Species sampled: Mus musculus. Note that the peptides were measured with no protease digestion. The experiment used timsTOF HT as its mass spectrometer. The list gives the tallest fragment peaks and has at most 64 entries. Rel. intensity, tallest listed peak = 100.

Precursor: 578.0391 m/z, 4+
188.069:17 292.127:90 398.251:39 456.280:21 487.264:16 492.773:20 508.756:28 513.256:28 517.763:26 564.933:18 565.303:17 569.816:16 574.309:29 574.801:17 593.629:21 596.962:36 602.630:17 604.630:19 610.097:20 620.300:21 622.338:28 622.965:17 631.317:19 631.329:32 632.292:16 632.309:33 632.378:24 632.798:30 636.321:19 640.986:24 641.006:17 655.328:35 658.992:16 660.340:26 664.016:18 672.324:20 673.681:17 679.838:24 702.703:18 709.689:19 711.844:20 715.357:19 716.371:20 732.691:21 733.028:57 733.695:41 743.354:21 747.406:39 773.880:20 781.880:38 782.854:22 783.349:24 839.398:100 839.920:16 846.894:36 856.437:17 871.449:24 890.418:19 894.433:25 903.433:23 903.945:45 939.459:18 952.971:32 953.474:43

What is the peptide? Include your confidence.
IAGRHSYAKYNDWDKIVSW (0.99)

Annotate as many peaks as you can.
839.398 is b(14)++; 292.127 is y(2)+; 398.251 is b(4)+; 747.406 is y(6)+; 781.880 is b(13)++; 631.329 is b(11)++; 574.309 is b(10)++; 622.338 is b(6)+; 894.433 is b(15)-H2O++; 632.378 is y(5)+; 679.838 is b(12)-H2O++; 903.433 is b(15)++; 732.691 is y(18)+++; 456.280 is internal DKIV; 492.773 is b(9)++; 856.437 is b(8)+; 602.630 is b(15)+++; 565.303 is b(10)-H2O++

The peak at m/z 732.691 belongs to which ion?
The ion at m/z 732.691 is y(18)+++, corresponding to the last 18 residues (AGRHSYAKYNDWDKIVSW), charge 3+.

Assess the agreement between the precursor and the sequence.
The expected m/z is 578.0420, making the error -5.0 ppm.

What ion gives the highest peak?
m/z 839.398, ion b(14)++, the first 14 residues (IAGRHSYAKYNDWD), charge 2+.